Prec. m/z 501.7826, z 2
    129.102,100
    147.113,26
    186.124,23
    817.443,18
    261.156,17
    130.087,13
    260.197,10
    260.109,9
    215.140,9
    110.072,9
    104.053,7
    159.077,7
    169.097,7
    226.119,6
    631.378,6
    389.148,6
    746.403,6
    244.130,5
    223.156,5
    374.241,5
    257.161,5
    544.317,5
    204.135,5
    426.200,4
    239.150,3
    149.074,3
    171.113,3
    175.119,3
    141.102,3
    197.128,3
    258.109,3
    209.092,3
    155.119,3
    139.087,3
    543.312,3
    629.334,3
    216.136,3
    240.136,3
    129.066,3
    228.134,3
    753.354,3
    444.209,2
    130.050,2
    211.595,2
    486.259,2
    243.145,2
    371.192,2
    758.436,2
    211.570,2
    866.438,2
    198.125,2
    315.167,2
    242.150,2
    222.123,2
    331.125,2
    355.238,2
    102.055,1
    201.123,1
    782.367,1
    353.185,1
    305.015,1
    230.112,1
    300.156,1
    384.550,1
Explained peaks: 147.113: y1 +K, 261.156: y2 +N, 374.241: y3 +I, 631.378: y6 +GSL, 746.403: y7 +D, 817.443: y8 +A, 186.124: b2 +GK, 257.161: b3 +A, 315.167: b7²⁺, 129.102: y1-H2O, 130.087: y1-NH3, 243.145: y2-H2O, 244.130: y2-NH3, 169.097: b2-NH3, 239.150: b3-H2O, 240.136: b3-NH3, 331.125: int(ADGS)
Best candidate: GKADGSLINK (prob. 0.99)
Mods: none; Precursor mass error: +0.1 ppm; Cleavages seen: 6 of 9; Taxon: Bacillus subtilis; Residues whose order the peaks leave open: G1-K2, G5-L7

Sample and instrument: The specimen is from Bacillus subtilis subsp. subtilis str. 168. Conditions of this sample: strain: 168. Protein digestion was performed with trypsin. MS instrument: Q Exactive.